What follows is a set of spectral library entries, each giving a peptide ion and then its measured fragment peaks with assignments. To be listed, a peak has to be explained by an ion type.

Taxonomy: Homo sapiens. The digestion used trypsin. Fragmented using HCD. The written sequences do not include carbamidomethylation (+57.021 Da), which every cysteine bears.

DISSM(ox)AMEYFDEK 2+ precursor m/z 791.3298
1. 120.082	300 immonium F
2. 129.103	231 y1-H2O
3. 130.087	84 y1-NH3
4. 136.076	280 immonium Y
5. 147.114	84 y1
6. 201.124	1000 a2
7. 229.119	300 b2
8. 258.146	214 y2-H2O
9. 276.157	114 y2
10. 391.186	107 y3
11. 393.145	98 int(SSM(ox)A)
12. 538.253	112 y4
13. 701.316	214 y5
14. 830.364	79 y6
15. 961.402	277 y7
16. 1032.449	246 y8
Conf.: very high

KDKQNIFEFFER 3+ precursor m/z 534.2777
1. 120.081	1000 immonium F
2. 158.093	24 y1-NH3
3. 175.120	174 y1
4. 226.120	152 y3++
5. 227.103	33 b2-NH3
6. 244.129	60 b2
7. 249.124	94 int(FE-CO)
8. 277.118	125 int(FE)
9. 287.136	29 y2-NH3
10. 304.165	29 y2
11. 424.190	28 int(FEF)
12. 434.206	64 y3-NH3
13. 451.228	89 y3
14. 482.277	26 b4-H2O
15. 597.303	65 b5-NH3
16. 598.301	289 y4
17. 614.325	98 b5
18. 709.331	71 y5-H2O
19. 710.325	23 y5-NH3
20. 727.339	317 y5
21. 874.414	345 y6
22. 987.501	25 y7
Conf.: very high